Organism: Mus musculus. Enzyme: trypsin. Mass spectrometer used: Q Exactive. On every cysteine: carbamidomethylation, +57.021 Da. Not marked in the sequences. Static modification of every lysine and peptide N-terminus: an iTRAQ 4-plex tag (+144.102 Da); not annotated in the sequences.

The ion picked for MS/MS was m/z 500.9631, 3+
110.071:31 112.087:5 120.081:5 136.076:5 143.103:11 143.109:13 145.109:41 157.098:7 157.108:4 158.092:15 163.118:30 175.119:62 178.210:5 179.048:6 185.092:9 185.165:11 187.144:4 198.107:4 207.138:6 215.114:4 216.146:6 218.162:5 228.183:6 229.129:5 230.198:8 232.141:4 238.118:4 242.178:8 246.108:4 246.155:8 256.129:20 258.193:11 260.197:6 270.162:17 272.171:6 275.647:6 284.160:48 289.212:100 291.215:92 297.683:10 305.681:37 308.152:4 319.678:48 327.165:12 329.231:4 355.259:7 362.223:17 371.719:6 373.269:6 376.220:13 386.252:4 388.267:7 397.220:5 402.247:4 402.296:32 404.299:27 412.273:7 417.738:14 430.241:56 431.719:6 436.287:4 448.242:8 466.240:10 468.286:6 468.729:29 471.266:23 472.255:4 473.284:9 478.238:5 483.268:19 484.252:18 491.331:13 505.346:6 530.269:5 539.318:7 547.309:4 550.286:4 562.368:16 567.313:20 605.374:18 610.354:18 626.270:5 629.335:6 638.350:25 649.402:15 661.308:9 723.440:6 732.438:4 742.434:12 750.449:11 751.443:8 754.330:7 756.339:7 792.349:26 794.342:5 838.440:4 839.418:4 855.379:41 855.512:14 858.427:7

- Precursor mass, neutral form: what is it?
  The value is 1499.867 Da, the product of (m/z − 1.00728) and 3.

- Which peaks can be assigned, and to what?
  y1 at 291.215, y2 at 404.299, y3 at 505.346, y4 at 562.368, y5 at 649.402, y6 at 750.449, b3 at 567.313, b3^2+ at 284.160, b4 at 638.350, b4^2+ at 319.678, b5^2+ at 376.220, y6-H2O at 732.438, b3-NH3 at 550.286, b3-NH3^2+ at 275.647, b6-H2O^2+ at 417.738, a3 at 539.318, a4 at 610.354, TSG internal at 246.108, Imm-H at 110.071, Imm-R-NH3 at 112.087, intact tag at 145.109

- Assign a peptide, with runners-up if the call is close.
  #1 REHALTSGTIK (firm)

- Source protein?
  Elongin-C (Eloc, P83940), residues 33 to 43.